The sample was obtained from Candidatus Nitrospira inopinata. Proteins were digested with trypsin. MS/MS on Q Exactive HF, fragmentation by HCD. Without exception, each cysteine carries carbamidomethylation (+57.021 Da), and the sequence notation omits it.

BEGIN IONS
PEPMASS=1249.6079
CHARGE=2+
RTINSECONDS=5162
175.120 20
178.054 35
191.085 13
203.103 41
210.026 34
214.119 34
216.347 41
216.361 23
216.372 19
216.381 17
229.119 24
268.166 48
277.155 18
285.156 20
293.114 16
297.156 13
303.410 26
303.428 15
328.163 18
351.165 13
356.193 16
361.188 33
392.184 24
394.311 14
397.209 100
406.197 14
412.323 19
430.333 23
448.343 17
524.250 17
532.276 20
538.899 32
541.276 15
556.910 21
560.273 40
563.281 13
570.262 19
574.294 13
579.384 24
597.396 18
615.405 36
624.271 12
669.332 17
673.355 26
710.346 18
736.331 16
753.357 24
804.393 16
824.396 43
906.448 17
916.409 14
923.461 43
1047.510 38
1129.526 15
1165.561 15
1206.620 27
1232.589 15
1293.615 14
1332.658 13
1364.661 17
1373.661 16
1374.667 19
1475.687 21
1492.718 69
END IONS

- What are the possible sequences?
  NVFYTGAAVNQQAQPAVEYLMSP (confidence 99%)

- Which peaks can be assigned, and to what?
  203.103 is y2, 214.119 is b2, 268.166 is internal PAV, 285.156 is internal AVN, 297.156 is internal AQP, 328.163 is internal QQA, 356.193 is internal AAVN, 361.188 is b3, 392.184 is internal VEY, 397.209 is internal PAVE, 406.197 is internal EYL, 524.250 is b4, 560.273 is internal PAVEY, 673.355 is internal PAVEYL, 736.331 is b7-NH3, 753.357 is b7, 824.396 is b8, 923.461 is b9, 1165.561 is b11, 1293.615 is b12, 1364.661 is b13, 1475.687 is b14-NH3, 1492.718 is b14